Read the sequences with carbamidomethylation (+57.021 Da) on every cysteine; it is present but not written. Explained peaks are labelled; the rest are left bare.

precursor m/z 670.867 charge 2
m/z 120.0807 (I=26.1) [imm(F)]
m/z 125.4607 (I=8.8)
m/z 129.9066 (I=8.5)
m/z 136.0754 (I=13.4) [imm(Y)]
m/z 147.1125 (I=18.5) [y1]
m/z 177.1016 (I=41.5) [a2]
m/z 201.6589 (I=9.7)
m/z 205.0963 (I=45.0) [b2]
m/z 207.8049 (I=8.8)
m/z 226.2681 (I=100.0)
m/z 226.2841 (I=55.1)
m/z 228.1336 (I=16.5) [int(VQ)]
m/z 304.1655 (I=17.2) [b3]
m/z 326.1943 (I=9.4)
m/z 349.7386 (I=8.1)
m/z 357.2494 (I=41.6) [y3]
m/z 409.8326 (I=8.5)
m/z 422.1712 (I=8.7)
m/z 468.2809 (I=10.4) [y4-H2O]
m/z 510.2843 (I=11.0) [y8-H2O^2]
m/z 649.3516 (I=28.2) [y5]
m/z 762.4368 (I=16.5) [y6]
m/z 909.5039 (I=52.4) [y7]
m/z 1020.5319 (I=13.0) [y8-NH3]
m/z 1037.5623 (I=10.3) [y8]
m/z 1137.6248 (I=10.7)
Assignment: GFVQFIYEPIK - very high, 99%
Formula: C67H97N13O16; Calculated monoisotopic mass: 1339.7176 Da; Intensity explained: 60%; Bond coverage: 7 of 10; Measured neutral mass: 1339.719 Da

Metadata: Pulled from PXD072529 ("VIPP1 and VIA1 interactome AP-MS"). Species in the dataset: Synechocystis sp. PCC 6803 and Chlamydomonas reinhardtii. Proteins were cut into peptides with trypsin. For these spectra the fragmentation method was HCD.